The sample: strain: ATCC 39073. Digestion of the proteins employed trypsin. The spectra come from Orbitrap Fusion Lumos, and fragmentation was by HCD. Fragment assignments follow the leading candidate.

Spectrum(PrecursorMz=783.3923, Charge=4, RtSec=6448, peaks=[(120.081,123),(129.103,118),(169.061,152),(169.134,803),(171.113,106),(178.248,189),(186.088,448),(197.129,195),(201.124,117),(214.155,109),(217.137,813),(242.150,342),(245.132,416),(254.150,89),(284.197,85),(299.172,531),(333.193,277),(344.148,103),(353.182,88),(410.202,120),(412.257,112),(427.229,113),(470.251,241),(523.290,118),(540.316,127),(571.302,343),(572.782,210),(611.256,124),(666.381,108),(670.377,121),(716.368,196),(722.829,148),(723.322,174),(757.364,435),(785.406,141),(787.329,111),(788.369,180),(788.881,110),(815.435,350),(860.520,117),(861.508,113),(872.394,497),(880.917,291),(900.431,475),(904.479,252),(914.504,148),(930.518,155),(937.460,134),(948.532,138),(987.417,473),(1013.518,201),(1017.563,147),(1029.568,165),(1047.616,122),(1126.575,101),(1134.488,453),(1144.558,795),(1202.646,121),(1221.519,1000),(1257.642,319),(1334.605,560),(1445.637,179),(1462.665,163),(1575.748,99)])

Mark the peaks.
333.193 [y2], 470.251 [y3], 571.302 [y4], 757.364 [y6], 872.394 [y7], 987.417 [y8], 1134.488 [y9], 1221.519 [y10], 1334.605 [y11], 1462.665 [y12], 1575.748 [y13], 880.917 [y15^2+], 937.460 [y16^2+], 245.132 [b2], 716.368 [b6], 815.435 [b7], 914.504 [b8], 1144.558 [b10], 572.782 [b10^2+], 1257.642 [b11], 129.103 [y1-H2O], 1445.637 [y12-NH3], 722.829 [y12-H2O^2+], 723.322 [y12-NH3^2+], 217.137 [a2], 171.113 [int. LG], 186.088 [int. GQ], 201.124 [int. LS], 214.155 [int. QL-CO], 242.150 [int. QL], 284.197 [int. LLG], 299.172 [int. LGQ], 344.148 [int. DDL], 412.257 [int. LLGQ], 427.229 [int. GQLQ], 120.081 [immonium F]

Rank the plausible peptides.
1) LMIDKDVVDDLLGQLQLSFDDGETHWK | 0.99

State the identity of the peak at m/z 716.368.
The ion b6 gives the peak at m/z 716.368; it corresponds to the first 6 residues (LMIDKD), charge 1+.